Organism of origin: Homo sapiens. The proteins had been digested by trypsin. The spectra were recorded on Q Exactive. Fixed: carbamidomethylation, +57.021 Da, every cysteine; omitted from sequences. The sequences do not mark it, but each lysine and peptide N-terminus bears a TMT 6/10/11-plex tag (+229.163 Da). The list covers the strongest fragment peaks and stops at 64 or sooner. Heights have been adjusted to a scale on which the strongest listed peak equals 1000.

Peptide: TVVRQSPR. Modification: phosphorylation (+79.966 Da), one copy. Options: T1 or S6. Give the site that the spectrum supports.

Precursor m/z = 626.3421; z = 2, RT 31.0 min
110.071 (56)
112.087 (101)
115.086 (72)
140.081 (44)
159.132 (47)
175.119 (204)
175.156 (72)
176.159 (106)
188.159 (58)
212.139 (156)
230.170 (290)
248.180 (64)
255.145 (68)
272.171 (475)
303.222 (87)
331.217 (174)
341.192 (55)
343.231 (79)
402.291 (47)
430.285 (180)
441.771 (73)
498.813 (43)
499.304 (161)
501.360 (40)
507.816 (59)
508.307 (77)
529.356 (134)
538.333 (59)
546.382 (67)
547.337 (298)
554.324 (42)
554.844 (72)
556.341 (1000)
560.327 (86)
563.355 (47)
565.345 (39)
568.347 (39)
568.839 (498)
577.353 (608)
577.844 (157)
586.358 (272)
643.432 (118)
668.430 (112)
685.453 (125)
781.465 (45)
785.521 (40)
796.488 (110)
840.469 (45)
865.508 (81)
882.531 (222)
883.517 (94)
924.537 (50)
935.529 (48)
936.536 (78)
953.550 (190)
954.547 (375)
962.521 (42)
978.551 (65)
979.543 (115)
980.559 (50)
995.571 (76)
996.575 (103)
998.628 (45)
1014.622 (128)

Modified at S6: TVVRQS(ph)PR. b1 at 331.217, b2 at 430.285 and b3 at 529.356 can be explained by S6 but not by T1.

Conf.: firm, 99%
Ion assignments: 577.353 is prec-H3PO4²⁺ | 272.171 is y2 | 230.170 is whole tag | 882.531 is b6-H3PO4 | 175.119 is y1 | 430.285 is b2 | 331.217 is b1 | 529.356 is b3 | 685.453 is b4 | 668.430 is b4-NH3 | 796.488 is b5-NH3 | 112.087 is imm R-NH3 | 303.222 is a1 | 343.231 is b4²⁺ | 441.771 is b6-H3PO4²⁺ | 255.145 is y2-NH3 | 341.192 is y3-H3PO4 | 402.291 is a2 | 501.360 is a3